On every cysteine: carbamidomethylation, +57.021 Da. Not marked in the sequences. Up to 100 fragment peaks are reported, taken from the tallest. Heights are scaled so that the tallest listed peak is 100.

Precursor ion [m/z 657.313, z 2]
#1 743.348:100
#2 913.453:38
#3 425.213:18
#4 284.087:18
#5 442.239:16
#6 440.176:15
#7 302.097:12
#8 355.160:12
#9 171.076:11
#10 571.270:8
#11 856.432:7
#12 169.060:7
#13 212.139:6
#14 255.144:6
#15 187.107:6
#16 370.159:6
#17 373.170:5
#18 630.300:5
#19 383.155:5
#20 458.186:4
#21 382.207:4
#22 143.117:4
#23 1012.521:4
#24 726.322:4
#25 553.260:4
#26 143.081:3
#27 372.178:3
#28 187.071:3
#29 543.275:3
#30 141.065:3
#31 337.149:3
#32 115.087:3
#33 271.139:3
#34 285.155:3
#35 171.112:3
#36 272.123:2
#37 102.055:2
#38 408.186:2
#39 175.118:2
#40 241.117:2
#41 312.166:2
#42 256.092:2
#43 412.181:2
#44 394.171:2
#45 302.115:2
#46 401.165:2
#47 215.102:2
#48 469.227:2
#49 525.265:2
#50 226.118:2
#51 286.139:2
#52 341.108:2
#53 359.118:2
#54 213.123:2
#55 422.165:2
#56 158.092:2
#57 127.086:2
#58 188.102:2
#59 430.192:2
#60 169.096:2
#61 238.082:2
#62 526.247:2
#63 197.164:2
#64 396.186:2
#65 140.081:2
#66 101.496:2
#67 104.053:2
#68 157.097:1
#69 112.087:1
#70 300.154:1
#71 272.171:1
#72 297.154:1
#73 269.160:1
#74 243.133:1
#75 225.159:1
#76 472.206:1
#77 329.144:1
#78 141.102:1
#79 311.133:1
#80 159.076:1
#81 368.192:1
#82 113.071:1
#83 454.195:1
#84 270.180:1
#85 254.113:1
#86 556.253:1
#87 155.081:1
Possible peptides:
1) EGDVGLP(+15.99)GMP(+15.99)GPR - 75%
2) something unlisted - 25%
Precursor neutral mass: 1312.611 Da
Peak identities: 175.118 -> y_1; 272.171 -> y_2; 442.239 -> y_4; 630.300 -> y_6; 743.348 -> y_7; 372.178 -> y_7^2; 856.432 -> y_8; 913.453 -> y_9; 1012.521 -> y_10; 187.071 -> b_2; 302.097 -> b_3; 401.165 -> b_4; 458.186 -> b_5; 571.270 -> b_6; 158.092 -> y_1-17; 255.144 -> y_2-17; 312.166 -> y_3-17; 425.213 -> y_4-17; 556.253 -> y_5-17; 726.322 -> y_7-17; 169.060 -> b_2-18; 284.087 -> b_3-18; 383.155 -> b_4-18; 440.176 -> b_5-18; 553.260 -> b_6-18; 102.055 -> a_1; 159.076 -> a_2; 373.170 -> a_4; 430.192 -> a_5; 543.275 -> a_6; 127.086 -> internal GP-28; 143.081 -> internal P(+15.99)G-28; 143.117 -> internal GL-28; 155.081 -> internal GP; 157.097 -> internal VG; 171.076 -> internal P(+15.99)G; 171.112 -> internal GL; 187.107 -> internal DV-28; 215.102 -> internal DV; 270.180 -> internal VGL; 272.123 -> internal GDV; 302.115 -> internal P(+15.99)GM; 329.144 -> internal GDVG; 104.053 -> imm. M; 112.087 -> imm. R-17

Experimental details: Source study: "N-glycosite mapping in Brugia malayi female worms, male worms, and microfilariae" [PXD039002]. The origin of the sample is Brugia malayi. The study maps N-linked glycosylation sites across the proteome of the filarial parasite Brugia malayi at three host stages: adult female worms, adult male worms and microfilariae. Tryptic peptides were deglycosylated with PNGase F in 18O water, either without enrichment (total) or after Fbs1-GYR enrichment of N-glycopeptides. Each stage sample was a pooled lysate analysed in technical triplicate. Conditions of this sample: material: microfilariae; time: microfilariae; treatment: PNGase F deglycosylation in 18O water; extract: total tryptic peptides (no enrichment). Peptides were produced with trypsin as the protease. Measured on Q Exactive (HCD).